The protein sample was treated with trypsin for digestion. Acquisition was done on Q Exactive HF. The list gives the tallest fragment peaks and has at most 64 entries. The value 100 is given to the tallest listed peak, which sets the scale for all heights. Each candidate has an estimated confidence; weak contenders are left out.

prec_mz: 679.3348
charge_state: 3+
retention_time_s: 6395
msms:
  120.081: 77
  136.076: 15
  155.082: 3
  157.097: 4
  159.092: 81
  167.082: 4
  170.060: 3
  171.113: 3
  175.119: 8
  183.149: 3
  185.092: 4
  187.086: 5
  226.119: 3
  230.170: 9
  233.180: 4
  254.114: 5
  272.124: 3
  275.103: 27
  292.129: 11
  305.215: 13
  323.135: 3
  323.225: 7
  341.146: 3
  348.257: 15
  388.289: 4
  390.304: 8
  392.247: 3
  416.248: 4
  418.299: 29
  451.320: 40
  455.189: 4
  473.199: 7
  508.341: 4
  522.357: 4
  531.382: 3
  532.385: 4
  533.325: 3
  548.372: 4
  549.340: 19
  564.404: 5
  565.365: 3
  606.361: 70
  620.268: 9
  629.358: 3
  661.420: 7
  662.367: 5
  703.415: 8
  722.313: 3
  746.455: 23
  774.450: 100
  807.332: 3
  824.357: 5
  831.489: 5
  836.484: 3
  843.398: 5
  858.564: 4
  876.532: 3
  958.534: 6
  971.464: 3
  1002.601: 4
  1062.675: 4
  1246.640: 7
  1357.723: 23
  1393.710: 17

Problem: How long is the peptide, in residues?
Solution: Its length is 16 residues.

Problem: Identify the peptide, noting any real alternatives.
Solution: (tmtpro)-LMGPAPSSSNFFGFWS (confident)

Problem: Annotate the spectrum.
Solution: 292.129 [y2] | 418.299 [b1] | 549.340 [b2] | 606.361 [b3] | 703.415 [b4] | 774.450 [b5] | 958.534 [b7] | 1246.640 [b10] | 1393.710 [b11] | 390.304 [a1] | 746.455 [a5] | 155.082 [int GP] | 157.097 [int PS-CO] | 167.082 [int PS-H2O] | 185.092 [int PS] | 226.119 [int GPA] | 254.114 [int PSS-H2O] | 272.124 [int PSS] | 473.199 [int PSSSN] | 620.268 [int PSSSNF] | 120.081 [imm. F] | 159.092 [imm. W] | 305.215 [tag ion]

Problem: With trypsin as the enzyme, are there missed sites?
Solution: Missed sites: 0.

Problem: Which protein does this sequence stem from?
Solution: Diacylglycerol kinase alpha (Dgka, P51556), residues 712 to 727 (other genes whose proteins hold it: 1).